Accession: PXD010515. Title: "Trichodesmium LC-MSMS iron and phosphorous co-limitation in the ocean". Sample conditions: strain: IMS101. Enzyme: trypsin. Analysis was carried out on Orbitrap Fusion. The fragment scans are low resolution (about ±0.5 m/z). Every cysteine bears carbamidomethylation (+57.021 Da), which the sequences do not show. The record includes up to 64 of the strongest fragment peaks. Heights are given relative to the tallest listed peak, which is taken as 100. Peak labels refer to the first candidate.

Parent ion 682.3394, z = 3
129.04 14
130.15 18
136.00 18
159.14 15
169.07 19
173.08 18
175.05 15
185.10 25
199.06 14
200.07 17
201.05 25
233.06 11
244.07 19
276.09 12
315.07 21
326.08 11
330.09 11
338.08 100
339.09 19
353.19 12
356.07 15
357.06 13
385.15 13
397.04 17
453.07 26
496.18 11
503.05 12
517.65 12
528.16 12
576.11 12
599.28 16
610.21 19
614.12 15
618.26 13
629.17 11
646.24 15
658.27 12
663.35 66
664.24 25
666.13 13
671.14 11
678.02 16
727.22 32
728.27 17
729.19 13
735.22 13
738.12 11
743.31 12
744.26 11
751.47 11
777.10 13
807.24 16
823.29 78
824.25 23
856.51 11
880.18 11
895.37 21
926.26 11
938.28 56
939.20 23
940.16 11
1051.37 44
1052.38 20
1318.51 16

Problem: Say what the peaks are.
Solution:
  175.05 y1+
  338.08 y2+
  453.07 y3+
  663.35 y5+
  823.29 y6+
  938.28 y7+
  1051.37 y8+
  1318.51 y11+
  201.05 b2+
  385.15 b4+
  727.22 b7+
  895.37 b9+
  646.24 y5-NH3+
  496.18 b5-NH3+
  610.21 b6-H2O+
  807.24 b8-NH3+
  173.08 a2+
  136.00 Y immonium
  664.24 y5+ isotope
  728.27 b7+ isotope
  939.20 y7+ isotope
  1052.38 y8+ isotope

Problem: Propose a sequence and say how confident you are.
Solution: EALAQDVPAVIDCPIDYR 99%